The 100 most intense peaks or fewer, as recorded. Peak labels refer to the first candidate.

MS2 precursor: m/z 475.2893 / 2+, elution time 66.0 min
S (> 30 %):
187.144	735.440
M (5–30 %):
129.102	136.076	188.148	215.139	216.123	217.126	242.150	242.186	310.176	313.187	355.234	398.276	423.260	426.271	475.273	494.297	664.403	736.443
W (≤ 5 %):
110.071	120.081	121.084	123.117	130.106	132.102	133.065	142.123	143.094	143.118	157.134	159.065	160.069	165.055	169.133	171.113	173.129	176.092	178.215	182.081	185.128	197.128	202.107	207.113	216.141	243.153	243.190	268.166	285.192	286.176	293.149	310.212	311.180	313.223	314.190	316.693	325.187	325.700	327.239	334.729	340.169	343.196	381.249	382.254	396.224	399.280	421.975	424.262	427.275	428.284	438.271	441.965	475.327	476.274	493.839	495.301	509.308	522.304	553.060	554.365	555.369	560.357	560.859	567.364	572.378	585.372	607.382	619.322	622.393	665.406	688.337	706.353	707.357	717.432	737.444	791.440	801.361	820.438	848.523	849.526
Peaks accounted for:
m/z 187.144: a2
m/z 735.440: y7
m/z 215.139: b2
m/z 310.176: y2
m/z 313.187: int AGLA
m/z 736.443: y7 iso1
m/z 242.150: int LAG
m/z 664.403: y6
m/z 242.186: int LK
m/z 188.148: a2 iso1
m/z 136.076: imm Y
m/z 423.260: y3
m/z 494.297: y4
m/z 355.234: int LAGL
m/z 665.406: y6 iso1
m/z 182.081: y1
m/z 143.118: int GL-CO
m/z 509.308: b6-H2O
m/z 286.176: b3
m/z 314.190: int AGLA iso1
m/z 216.141: b2 iso1
m/z 157.134: int LA-CO
m/z 197.128: b2-H2O
m/z 311.180: y2 iso1
m/z 607.382: y5
m/z 848.523: y8
m/z 185.128: int LA
m/z 293.149: y2-NH3
m/z 268.166: b3-H2O
m/z 171.113: int GL
m/z 343.196: b4
m/z 313.223: int ALK
m/z 325.187: b4-H2O
m/z 438.271: b5-H2O
m/z 495.301: y4 iso1
m/z 424.262: y3 iso1
m/z 243.153: int LAG iso1
m/z 737.444: y7 iso2
m/z 849.526: y8 iso1
m/z 243.190: int LK iso1
m/z 622.393: b7-H2O
Best candidate: TLAGLALKY (0.99)
Calculated mass: 948.5644 Da; Precursor error: -0.4 ppm; Intensity explained: 67%; Bond coverage: 8 of 8; Protein: LysM and putative peptidoglycan-binding domain-containing protein 1 (LYSMD1, Q96S90); Protein's organism: Homo sapiens; Order taken from the database: none

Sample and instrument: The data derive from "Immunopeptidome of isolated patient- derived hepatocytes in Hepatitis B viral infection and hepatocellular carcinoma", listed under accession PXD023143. The biological material was derived from Homo sapiens. Sample details: extract: HLA-I bound peptides (immunoprecipitation). No protease was used to prepare these peptides. Instrument: Orbitrap Fusion Lumos (fragmentation by HCD).